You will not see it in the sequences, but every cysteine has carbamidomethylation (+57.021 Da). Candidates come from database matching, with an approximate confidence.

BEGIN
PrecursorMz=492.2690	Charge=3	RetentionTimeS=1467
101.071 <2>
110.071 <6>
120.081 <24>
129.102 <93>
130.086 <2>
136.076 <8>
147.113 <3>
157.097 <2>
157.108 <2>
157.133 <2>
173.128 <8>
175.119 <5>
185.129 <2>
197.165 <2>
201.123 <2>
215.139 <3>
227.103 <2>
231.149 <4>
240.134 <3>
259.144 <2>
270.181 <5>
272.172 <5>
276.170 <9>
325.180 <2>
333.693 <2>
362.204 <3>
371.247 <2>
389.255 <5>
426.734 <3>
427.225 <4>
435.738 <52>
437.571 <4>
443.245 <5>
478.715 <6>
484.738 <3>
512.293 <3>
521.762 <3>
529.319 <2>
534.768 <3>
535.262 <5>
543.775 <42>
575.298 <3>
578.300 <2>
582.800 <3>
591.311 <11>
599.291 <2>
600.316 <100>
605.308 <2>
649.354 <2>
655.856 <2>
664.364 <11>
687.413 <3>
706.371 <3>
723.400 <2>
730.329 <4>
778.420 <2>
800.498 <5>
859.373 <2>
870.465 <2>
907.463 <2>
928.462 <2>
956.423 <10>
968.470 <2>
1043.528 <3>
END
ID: FKLTDFGHTRPR
Confidence: secure
Lower-ranked matches: none found
PTMs: none
Chemical formula: C67H103N21O17
Precursor mass error: +0.7 ppm
Bonds covered: 9 of 11
Taxon: Homo sapiens
Measured neutral mass: 1473.785 Da
Residues whose order the peaks leave open: T4-D5, T9-R10
Explained peaks:
110.071 → H immonium
120.081 → F immonium
157.108 → y1-H2O
175.119 → y1
215.139 → internal LT
259.144 → b2-NH3
272.172 → y2
276.170 → b2
325.180 → y5-NH3^2+
333.693 → y5^2+
362.204 → y6^2+
371.247 → b3-H2O
389.255 → b3
426.734 → y7-H2O^2+
427.225 → y7-NH3^2+
435.738 → y7^2+
443.245 → y11^3+
484.738 → y8-NH3^2+
512.293 → y4-NH3
529.319 → y4
534.768 → y9-H2O^2+
535.262 → y9-NH3^2+
543.775 → y9^2+
591.311 → y10-H2O^2+
600.316 → y10^2+
649.354 → y5-NH3
655.856 → y11-NH3^2+
664.364 → y11^2+
706.371 → y6-NH3
723.400 → y6
870.465 → y7
928.462 → b8-H2O
968.470 → y8-NH3

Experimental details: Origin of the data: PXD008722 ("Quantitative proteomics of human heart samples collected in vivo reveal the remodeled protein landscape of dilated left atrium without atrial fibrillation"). organism=Homo sapiens. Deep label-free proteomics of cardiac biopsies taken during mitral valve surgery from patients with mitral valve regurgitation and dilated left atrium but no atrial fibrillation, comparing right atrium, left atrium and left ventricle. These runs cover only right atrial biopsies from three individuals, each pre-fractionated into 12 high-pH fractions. Sample conditions: material: right atrium biopsy; clinical group: mitral valve regurgitation; fraction: 6. The proteins underwent trypsin digestion. Spectra were recorded on Q Exactive using HCD fragmentation.